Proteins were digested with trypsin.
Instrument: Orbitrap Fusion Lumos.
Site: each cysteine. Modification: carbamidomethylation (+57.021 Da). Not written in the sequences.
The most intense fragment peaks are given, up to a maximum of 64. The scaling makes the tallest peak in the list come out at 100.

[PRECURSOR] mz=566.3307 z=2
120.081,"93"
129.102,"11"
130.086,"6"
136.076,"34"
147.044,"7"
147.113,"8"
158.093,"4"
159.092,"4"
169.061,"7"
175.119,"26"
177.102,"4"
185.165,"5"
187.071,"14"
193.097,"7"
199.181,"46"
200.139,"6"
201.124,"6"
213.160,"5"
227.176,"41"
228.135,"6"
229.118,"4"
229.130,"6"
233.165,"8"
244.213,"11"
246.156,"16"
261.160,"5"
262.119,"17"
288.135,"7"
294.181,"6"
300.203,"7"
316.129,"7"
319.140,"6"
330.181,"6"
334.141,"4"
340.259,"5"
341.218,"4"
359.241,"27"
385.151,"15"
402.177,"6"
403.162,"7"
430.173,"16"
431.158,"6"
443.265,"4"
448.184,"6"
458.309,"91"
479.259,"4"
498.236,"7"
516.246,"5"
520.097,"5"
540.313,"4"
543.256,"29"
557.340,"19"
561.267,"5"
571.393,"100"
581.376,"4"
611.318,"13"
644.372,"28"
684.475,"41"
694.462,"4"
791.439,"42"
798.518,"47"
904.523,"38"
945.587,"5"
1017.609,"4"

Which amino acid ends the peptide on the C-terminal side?
Arginine, symbol R.

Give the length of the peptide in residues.
Residues: 10.

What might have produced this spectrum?
EGFNLIVIAR - 0.99

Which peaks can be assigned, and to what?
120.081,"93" [immonium F]
129.102,"11" [none]
130.086,"6" [none]
136.076,"34" [none]
147.044,"7" [none]
147.113,"8" [none]
158.093,"4" [y1-NH3+]
159.092,"4" [none]
169.061,"7" [b2-H2O+]
175.119,"26" [y1+]
177.102,"4" [none]
185.165,"5" [int. IV-CO]
187.071,"14" [b2+]
193.097,"7" [none]
199.181,"46" [int. LI-CO]
200.139,"6" [int. NL-CO]
201.124,"6" [none]
213.160,"5" [int. IV]
227.176,"41" [int. LI]
228.135,"6" [int. NL]
229.118,"4" [none]
229.130,"6" [y2-NH3+]
233.165,"8" [none]
244.213,"11" [none]
246.156,"16" [y2+]
261.160,"5" [none]
262.119,"17" [int. FN]
288.135,"7" [none]
294.181,"6" [none]
300.203,"7" [none]
316.129,"7" [b3-H2O+]
319.140,"6" [int. GFN]
330.181,"6" [none]
334.141,"4" [b3+]
340.259,"5" [none]
341.218,"4" [int. NLI]
359.241,"27" [y3+]
385.151,"15" [none]
402.177,"6" [none]
403.162,"7" [none]
430.173,"16" [b4-H2O+]
431.158,"6" [b4-NH3+]
443.265,"4" [none]
448.184,"6" [b4+]
458.309,"91" [y4+]
479.259,"4" [none]
498.236,"7" [none]
516.246,"5" [none]
520.097,"5" [none]
540.313,"4" [none]
543.256,"29" [b5-H2O+]
557.340,"19" [none]
561.267,"5" [b5+]
571.393,"100" [y5+]
581.376,"4" [none]
611.318,"13" [none]
644.372,"28" [none]
684.475,"41" [y6+]
694.462,"4" [none]
791.439,"42" [none]
798.518,"47" [y7+]
904.523,"38" [none]
945.587,"5" [y8+]
1017.609,"4" [none]

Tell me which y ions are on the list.
y1, y2, y3, y4, y5, y6, y7 and y8.

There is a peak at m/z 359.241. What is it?
The signal at m/z 359.241 corresponds to y3+, namely the last 3 residues (IAR), charge 1+.